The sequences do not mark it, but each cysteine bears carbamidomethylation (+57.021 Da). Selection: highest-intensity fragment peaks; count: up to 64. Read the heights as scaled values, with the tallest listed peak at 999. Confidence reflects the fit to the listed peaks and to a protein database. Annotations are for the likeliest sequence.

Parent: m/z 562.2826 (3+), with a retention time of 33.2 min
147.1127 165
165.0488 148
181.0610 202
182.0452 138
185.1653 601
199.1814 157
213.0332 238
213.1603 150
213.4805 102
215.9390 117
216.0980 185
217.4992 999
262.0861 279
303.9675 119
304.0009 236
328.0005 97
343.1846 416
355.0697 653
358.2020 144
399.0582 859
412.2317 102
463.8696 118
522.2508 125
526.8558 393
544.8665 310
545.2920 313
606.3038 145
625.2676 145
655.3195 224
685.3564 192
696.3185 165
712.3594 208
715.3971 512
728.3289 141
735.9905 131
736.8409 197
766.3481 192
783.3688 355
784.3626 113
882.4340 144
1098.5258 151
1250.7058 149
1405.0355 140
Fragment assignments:
| m/z | ion |
|---|---|
| 147.1127 | y1 |
| 412.2317 | y3 |
| 655.3195 | y5 |
| 783.3688 | y6 |
| 882.4340 | y7 |
| 1098.5258 | y9 |
| 606.3038 | y10^2 |
| 736.8409 | y12^2 |
| 213.1603 | b2 |
| 766.3481 | y6-17 |
| 728.3289 | y12-17^2 |
| 185.1653 | a2 |
Suggested sequence: LVNM[Oxidation]LDTVQENQHK, 99%
Modified residues: oxidation on M4; Molecular formula: C70H117N21O25S; Mass error: +0.6 ppm; Share of listed intensity explained: 24%; Bonds covered: 8 of 13; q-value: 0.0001; Source protein: Caveolae-associated protein 2b (cavin2b, F1R665); Organism: Danio rerio; Precursor neutral mass: 1683.826 Da

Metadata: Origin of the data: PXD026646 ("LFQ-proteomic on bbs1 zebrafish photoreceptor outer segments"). Sample species: Danio rerio. Conditions of this sample: material: photoreceptor outer segments (retina); genotype: bbs1 knockout; time: adult, 5 months; extract: sucrose gradient enriched outer segments. Cleavage enzyme: trypsin. Mass spectrometer Q Exactive HF, fragmentation HCD.